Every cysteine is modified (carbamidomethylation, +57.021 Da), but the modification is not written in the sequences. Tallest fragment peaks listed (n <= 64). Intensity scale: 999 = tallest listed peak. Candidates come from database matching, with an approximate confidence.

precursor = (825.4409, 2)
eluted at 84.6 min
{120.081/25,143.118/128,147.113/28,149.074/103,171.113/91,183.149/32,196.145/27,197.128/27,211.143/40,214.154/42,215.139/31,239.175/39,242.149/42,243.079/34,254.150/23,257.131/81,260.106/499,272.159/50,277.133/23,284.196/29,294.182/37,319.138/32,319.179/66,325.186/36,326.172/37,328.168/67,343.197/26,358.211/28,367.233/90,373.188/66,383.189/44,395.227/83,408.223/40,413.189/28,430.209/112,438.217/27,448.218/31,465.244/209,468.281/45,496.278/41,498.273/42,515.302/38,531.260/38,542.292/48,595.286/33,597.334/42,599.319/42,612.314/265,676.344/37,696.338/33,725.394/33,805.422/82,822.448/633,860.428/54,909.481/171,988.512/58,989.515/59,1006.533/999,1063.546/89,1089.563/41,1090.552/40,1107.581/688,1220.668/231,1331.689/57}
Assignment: GIMQITPSPLFGNFK
Confidence: 99%
Modifications: none
Formula: C77H120N18O20S
Calculated monoisotopic mass: 1648.8647 Da
Precursor error: +1.5 ppm
Bond coverage: 12 of 14
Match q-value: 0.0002
Source protein: Cytochrome P450 (CYP6AQ1, F1DPP0)
Organism: Apis mellifera
Measured neutral mass: 1648.867 Da
Annotation: 147.113 is y1; 294.182 is y2; 408.223 is y3; 465.244 is y4; 612.314 is y5; 725.394 is y6; 822.448 is y7; 909.481 is y8; 1006.533 is y9; 1107.581 is y10; 1220.668 is y11; 171.113 is b2; 430.209 is b4; 448.218 is y4-NH3; 595.286 is y5-NH3; 805.422 is y7-NH3; 988.512 is y9-H2O; 989.515 is y9-NH3; 1089.563 is y10-H2O; 1090.552 is y10-NH3; 1331.689 is y12-NH3; 413.189 is b4-NH3; 143.118 is a2; 183.149 is internal PL-CO; 197.128 is internal IT-H2O; 211.143 is internal PL; 214.154 is internal QI-CO; 215.139 is internal IT; 242.149 is internal QI; 260.106 is internal MQ; 319.138 is internal FGN; 325.186 is internal QIT-H2O; 343.197 is internal QIT; 358.211 is internal PLF; 373.188 is internal IMQ; 383.189 is internal TPSP; 395.227 is internal PSPL; 599.319 is internal PSPLFG; 676.344 is internal PLFGNF; 120.081 is immonium F

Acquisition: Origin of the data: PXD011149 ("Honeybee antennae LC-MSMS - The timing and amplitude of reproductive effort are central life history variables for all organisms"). Sample from Apis mellifera. Enzyme used for proteolysis: trypsin. For these measurements the instrument was Q Exactive.